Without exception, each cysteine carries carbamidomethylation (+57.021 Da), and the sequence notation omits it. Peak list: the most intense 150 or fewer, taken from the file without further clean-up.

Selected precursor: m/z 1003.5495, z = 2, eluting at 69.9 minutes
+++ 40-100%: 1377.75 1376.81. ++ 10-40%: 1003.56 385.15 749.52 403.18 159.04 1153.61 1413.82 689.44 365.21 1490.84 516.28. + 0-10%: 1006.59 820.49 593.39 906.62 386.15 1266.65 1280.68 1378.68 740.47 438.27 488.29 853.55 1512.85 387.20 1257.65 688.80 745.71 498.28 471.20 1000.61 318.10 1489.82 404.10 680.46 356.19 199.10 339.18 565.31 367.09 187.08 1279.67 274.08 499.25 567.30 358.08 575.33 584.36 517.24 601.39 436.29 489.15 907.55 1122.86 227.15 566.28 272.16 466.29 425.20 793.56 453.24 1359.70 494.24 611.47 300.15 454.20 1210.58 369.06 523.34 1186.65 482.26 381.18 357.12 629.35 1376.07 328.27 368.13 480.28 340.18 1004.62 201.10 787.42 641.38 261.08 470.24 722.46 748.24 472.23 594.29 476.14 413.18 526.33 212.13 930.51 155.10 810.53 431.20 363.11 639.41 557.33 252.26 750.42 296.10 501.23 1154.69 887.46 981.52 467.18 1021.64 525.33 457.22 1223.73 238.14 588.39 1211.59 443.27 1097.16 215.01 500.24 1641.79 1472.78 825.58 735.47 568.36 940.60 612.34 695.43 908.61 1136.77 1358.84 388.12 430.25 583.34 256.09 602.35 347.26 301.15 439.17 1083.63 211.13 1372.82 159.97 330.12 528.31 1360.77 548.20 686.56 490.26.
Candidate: K(+8)EDLVFIFWAPESAPLK(+8) (confidence 99%)
Mods: a heavy SILAC label on K1 and a heavy SILAC label on K17; Molecular formula: C85[13C]12H144N16[15N]4O25; Error: -2.5 ppm; Share of listed intensity explained: 23%; Backbone bonds with an ion: 12 of 16; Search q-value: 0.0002
Ions assigned:
mz,ion
155.10,y1
365.21,y3
436.29,y4
523.34,y5
749.52,y7
820.49,y8
1006.59,y9
1153.61,y10
1266.65,y11
1413.82,y12
1512.85,y13
381.18,b3
494.24,b4
593.39,b5
740.47,b6
853.55,b7
1000.61,b8
1186.65,b9
1257.65,b10
1641.79,b14
347.26,y3-H2O
575.33,b5-H2O
722.46,b6-H2O
238.14,a2
466.29,a4
565.31,a5
825.58,a7
159.04,imm W
594.29,b5 M+1
750.42,y7 M+1
1154.69,y10 M+1

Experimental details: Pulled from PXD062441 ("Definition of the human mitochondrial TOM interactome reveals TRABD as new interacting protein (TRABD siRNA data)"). The biological source of the sample is Homo sapiens. Proteins were digested with trypsin. The peptide ions were fragmented by HCD; the mass spectrometer was Orbitrap Ascend. Low-resolution MS/MS; allow 0.5 m/z on fragment masses.